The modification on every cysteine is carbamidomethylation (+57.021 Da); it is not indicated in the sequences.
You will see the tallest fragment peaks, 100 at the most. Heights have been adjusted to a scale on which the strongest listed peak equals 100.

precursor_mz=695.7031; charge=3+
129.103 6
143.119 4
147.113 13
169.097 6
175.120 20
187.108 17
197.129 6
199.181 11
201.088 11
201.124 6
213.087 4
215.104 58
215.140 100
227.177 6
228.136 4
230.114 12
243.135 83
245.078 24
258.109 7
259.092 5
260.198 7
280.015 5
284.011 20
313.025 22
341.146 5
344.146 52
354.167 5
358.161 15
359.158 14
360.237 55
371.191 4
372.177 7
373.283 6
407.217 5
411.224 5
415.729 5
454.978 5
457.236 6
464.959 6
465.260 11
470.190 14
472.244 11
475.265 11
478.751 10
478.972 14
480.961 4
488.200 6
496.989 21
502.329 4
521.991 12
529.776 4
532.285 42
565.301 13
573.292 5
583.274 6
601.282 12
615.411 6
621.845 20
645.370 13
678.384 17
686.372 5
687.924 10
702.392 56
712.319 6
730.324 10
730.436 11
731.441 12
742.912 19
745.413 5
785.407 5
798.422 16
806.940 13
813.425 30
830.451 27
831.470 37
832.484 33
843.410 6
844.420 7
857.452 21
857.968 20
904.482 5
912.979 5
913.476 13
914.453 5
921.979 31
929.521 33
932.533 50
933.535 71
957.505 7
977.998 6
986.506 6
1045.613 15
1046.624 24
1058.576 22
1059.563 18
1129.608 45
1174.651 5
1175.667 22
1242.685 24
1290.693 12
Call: LEETQELLAEVQGLGDGKR
Estimated confidence: very high
Modifications: none
Molecular formula: C88H149N25O33
Calculated mass: 2084.0750 Da
Error: +6.0 ppm
Protein's organism: Homo sapiens
Labelled peaks:
  175.12 y1
  199.18 internal LL-CO
  201.09 internal AE
  215.14 a2
  227.18 internal LL
  228.14 internal VQ
  230.11 internal TQ
  243.14 b2
  258.11 internal QE
  259.09 internal EE
  341.15 internal ETQ-H2O
  354.17 b3-H2O
  359.16 internal ETQ
  360.24 y3
  371.19 internal QEL
  372.18 b3
  407.22 y8-NH3++
  415.73 y8++
  465.26 y9++
  472.24 internal TQEL
  475.27 y4
  488.20 internal EETQ
  532.29 y5
  565.30 y11++
  573.29 a5
  583.27 b5-H2O
  601.28 b5
  621.85 y12++
  645.37 y6
  678.38 y13++
  702.39 y7
  712.32 b6-H2O
  730.32 b6
  742.91 y14++
  798.42 y15-NH3++
  806.94 y15++
  813.43 y8-NH3
  830.45 y8
  843.41 b7
  857.45 y16++
  912.98 y17-H2O++
  913.48 y17-NH3++
  921.98 y17++
  929.52 y9
  978.00 y18-NH3++
  986.51 y18++
  1058.58 y10
  1129.61 y11
  1242.69 y12

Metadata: The sample comes from Homo sapiens. Protein digestion was performed with trypsin. Peptide fragmentation: HCD.